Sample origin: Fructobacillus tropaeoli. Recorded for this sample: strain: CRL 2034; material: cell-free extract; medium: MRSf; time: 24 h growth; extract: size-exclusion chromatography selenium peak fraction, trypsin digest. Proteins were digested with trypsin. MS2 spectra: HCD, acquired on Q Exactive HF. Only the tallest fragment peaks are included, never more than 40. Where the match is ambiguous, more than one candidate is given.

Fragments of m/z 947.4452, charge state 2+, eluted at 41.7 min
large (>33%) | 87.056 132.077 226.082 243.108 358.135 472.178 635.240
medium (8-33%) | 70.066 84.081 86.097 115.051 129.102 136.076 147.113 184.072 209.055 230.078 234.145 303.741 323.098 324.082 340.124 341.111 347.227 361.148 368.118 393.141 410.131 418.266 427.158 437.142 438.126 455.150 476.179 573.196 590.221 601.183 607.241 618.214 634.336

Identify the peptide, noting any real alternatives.
NQDNYPTIQADSEALSK, probability 0.99

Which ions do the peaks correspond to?
70.066 imm P, 84.081 imm K-NH3, 86.097 imm L/I, 87.056 a1, 129.102 y1-H2O, 136.076 imm Y, 147.113 y1, 226.082 b2-NH3, 230.078 internal DN, 234.145 y2, 243.108 b2, 340.124 b3-H2O, 341.111 b3-NH3, 347.227 y3, 358.135 b3, 393.141 internal DNY, 418.266 y4, 455.150 b4-NH3, 472.178 b4, 618.214 b5-NH3, 634.336 y6, 635.240 b5

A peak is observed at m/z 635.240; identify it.
You are looking at b5 at m/z 635.240, which corresponds to the first 5 residues (NQDNY), charge 1+.

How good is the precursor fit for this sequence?
The error is +0.3 ppm relative to the theoretical m/z of 947.4449.

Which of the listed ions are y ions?
y1, y2, y3, y4 and y6.

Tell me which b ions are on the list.
b2, b3, b4 and b5.